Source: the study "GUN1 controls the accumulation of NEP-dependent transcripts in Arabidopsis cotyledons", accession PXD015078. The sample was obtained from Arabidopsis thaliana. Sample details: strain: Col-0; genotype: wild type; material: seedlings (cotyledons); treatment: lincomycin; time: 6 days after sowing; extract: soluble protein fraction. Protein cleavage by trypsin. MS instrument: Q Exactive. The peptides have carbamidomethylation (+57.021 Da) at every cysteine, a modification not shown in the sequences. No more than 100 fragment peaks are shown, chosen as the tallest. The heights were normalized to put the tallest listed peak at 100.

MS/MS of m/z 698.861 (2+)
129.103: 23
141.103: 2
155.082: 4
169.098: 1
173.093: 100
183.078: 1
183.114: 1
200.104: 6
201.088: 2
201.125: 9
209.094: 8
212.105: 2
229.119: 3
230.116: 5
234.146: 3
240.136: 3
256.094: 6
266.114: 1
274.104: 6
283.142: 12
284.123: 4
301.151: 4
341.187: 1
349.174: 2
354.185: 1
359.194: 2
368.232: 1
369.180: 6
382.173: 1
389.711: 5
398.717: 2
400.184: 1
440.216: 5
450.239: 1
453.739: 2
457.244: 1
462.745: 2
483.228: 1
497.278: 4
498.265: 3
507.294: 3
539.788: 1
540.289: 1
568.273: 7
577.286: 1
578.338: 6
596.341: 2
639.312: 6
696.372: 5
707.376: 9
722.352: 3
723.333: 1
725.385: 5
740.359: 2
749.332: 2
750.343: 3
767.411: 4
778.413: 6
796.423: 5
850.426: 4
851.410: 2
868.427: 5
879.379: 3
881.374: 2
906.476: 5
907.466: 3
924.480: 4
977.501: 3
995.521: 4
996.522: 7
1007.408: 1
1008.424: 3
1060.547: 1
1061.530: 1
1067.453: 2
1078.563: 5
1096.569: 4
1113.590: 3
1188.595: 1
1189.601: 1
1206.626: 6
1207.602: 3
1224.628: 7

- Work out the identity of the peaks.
  y2+ 173.093, y3+ 301.151, b2+ 229.119, b6+ 596.341, b7+ 725.385, b8+ 796.423, b8++ 398.717, b9+ 924.480, b9++ 462.745, b10+ 995.521, b10++ 498.265, b11+ 1096.569, b12+ 1224.628, y2-H2O+ 155.082, y3-H2O+ 283.142, y3-NH3+ 284.123, b5-H2O+ 507.294, b6-H2O+ 578.338, b7-H2O+ 707.376, b8-H2O+ 778.413, b8-H2O++ 389.711, b9-H2O+ 906.476, b9-H2O++ 453.739, b10-H2O+ 977.501, b11-H2O+ 1078.563, b11-H2O++ 539.788, b12-H2O+ 1206.626, b12-NH3+ 1207.602, a2+ 201.125, int. PA-CO 141.103, int. PA 169.098, int. AE-H2O 183.078, int. AQ 200.104, int. AE 201.088, int. TQ-H2O 212.105, int. TQ 230.116, int. PAA 240.136, int. KPAA 368.232, int. PAAE 369.180, int. AEAQ 400.184, int. PAAEA 440.216, int. PAAEAQ 568.273, b11-H2O++ isotope 540.289

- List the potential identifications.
  EVKPAAEAQATQPG (prob. 99%)

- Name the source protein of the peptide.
  Allene oxide cyclase 4, chloroplastic (AOC4, Q93ZC5), residues 233 to 246; number of other genes with the same peptide: 4.

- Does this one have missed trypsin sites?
  Missed cleavages: none.

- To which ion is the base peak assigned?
  m/z 173.093 is identified as y2+, representing the last 2 residues (PG), charge 1+.